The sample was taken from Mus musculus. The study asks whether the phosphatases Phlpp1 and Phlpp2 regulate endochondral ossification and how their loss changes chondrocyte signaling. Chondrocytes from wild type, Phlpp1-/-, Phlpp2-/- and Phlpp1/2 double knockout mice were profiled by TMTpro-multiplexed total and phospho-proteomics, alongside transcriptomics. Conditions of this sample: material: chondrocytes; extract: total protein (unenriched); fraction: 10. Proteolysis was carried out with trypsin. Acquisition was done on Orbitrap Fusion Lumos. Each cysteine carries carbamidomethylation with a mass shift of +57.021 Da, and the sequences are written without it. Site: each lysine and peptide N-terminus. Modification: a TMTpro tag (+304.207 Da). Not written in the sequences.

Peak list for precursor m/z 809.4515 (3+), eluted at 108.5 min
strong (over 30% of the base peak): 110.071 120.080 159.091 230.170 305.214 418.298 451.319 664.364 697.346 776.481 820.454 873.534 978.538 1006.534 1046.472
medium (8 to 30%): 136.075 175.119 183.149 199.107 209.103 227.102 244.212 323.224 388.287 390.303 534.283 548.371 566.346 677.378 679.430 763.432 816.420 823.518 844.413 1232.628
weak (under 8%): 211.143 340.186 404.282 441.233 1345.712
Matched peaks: 451.32 y_1+ +K, 566.35 y_2+ +D, 679.43 y_3+ +L, 776.48 y_4+ +P, 873.53 y_5+ +P, 418.30 b_1+ +I, 664.36 b_3+ +MD, 763.43 b_4+ +V, 820.45 b_5+ +G, 1006.53 b_6+ +W, 1232.63 b_8+ +PE, 1345.71 b_9+ +L, 390.30 a_1+, 978.54 a_6+, 183.15 int PL-CO, 199.11 int PE-CO, 209.10 int HA, 211.14 int PL, 227.10 int PE, 340.19 int PEL, 110.07 imm(H), 159.09 imm(W), 305.21 tag ion
Call: IMDVGWPELHAPPLDK
Match probability: 0.99
Elemental formula: C100[13C]14H178N22[15N]4O29S
Matched intensity: 70%
Bond coverage: 12 of 15
From protein: Tensin-3 (Tns3, Q5SSZ5)
Position in protein: 68-83
Observed mass: 2425.333 Da